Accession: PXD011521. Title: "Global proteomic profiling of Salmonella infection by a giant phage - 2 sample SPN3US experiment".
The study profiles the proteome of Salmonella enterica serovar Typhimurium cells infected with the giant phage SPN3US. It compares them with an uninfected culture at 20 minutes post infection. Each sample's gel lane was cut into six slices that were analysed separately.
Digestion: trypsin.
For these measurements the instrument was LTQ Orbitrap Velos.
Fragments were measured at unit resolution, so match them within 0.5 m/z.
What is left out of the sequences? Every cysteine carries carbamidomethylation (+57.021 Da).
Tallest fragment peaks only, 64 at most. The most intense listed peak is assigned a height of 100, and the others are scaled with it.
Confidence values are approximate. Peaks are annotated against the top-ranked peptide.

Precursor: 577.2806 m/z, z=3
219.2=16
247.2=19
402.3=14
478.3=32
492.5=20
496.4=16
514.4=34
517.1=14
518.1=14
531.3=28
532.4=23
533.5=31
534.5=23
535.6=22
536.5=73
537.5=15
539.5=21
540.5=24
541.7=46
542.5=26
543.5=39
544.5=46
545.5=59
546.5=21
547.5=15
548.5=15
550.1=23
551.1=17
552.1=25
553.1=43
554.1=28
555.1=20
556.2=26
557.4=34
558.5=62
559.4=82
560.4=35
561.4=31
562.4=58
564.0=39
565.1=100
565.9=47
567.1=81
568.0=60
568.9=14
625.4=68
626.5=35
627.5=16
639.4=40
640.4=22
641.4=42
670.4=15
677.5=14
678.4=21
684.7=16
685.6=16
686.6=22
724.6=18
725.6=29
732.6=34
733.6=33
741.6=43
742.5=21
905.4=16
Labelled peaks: y4 at 478.3 | y5 +Y at 641.4 | b2 +FV at 247.2 | b10^2+ at 545.5 | b12^2+ +YS at 670.4 | b10-H2O^2+ at 536.5 | a2 at 219.2
Assignment: FVITANDQTVYSESR, 90%
Chemical formula: C75H116N20O27; Calculated mass: 1728.8319 Da; Error: -6.9 ppm; Cleavages seen: 4 of 14